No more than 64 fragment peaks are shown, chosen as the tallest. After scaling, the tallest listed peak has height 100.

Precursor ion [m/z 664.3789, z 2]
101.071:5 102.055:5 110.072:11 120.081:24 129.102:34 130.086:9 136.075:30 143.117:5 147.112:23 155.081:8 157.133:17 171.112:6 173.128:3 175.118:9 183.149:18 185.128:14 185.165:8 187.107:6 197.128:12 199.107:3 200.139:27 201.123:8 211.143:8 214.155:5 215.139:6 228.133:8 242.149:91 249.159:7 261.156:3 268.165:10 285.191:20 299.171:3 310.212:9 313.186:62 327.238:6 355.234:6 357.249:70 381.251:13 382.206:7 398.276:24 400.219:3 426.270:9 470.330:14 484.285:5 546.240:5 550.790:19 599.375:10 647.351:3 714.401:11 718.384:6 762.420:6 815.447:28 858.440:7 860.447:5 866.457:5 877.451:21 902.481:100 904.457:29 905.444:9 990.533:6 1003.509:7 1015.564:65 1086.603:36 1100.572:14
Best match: AGLALSTDELPIK
Posterior probability: 99%
Mods: none
Error: +2.8 ppm
Order not fixed by the main ion series: A1-L3, P11-I12
Fragment assignments:
m/z 147.112: y(1)
m/z 357.249: y(3)
m/z 470.330: y(4)
m/z 599.375: y(5)
m/z 714.401: y(6)
m/z 815.447: y(7)
m/z 902.481: y(8)
m/z 1015.564: y(9)
m/z 1086.603: y(10)
m/z 242.149: b(3)
m/z 313.186: b(4)
m/z 426.270: b(5)
m/z 129.102: y(1)-H2O
m/z 130.086: y(1)-NH3
m/z 101.071: a(2)
m/z 214.155: a(3)
m/z 285.191: a(4)
m/z 398.276: a(5)
m/z 143.117: int. GL-CO
m/z 157.133: int. LA-CO
m/z 171.112: int. GL
m/z 173.128: int. LS-CO
m/z 183.149: int. LP-CO
m/z 185.128: int. LA
m/z 201.123: int. LS
m/z 211.143: int. LP
m/z 355.234: int. GLAL
m/z 102.055: E immonium

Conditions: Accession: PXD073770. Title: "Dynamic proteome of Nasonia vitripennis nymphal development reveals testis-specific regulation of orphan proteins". The sample under study is from Nasonia vitripennis. Digest: trypsin. The peptides were measured on Q Exactive HF.